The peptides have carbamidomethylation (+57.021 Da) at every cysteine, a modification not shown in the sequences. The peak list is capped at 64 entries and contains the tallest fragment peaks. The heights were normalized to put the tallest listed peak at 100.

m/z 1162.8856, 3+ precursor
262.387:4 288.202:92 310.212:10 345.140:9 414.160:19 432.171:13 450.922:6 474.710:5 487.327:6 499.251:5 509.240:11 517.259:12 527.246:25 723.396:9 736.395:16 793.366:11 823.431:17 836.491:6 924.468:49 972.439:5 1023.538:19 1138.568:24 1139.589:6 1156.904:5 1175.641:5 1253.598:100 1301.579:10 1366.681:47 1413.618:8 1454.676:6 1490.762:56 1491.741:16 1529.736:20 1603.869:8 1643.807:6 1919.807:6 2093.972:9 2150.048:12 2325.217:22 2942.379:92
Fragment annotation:
288.202 y2+ +LR
736.395 y6+
823.431 y7+ +S
924.468 y8+ +T
1023.538 y9+ +V
1138.568 y10+ +D
1253.598 y11+ +D
1366.681 y12+ +I
1529.736 y13+ +Y
2942.379 y26+
345.140 b4+
432.171 b5+ +S
414.160 b5-H2O+
527.246 b6-H2O+
Best hit: ATDGSLPANELMHGTFSDLYIDDVTSGLYDLR (prob. 90%)
PTMs: none
Elemental formula: C152H232N38O54S
Precursor error: +1.5 ppm
Protein: UDP-N-acetyl-D-mannosamine dehydrogenase (NVIE_007590, A0A060HHE4)
Residues: 237-268
Species: Nitrososphaera viennensis
Measured neutral mass: 3485.635 Da

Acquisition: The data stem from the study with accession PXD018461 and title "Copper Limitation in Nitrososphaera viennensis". The origin of the sample is Nitrososphaera viennensis EN76. Peptides were produced with trypsin as the protease. Spectrometer: Q Exactive Plus. Where isotope peaks gave a fragment's charge, it was converted to its singly charged m/z.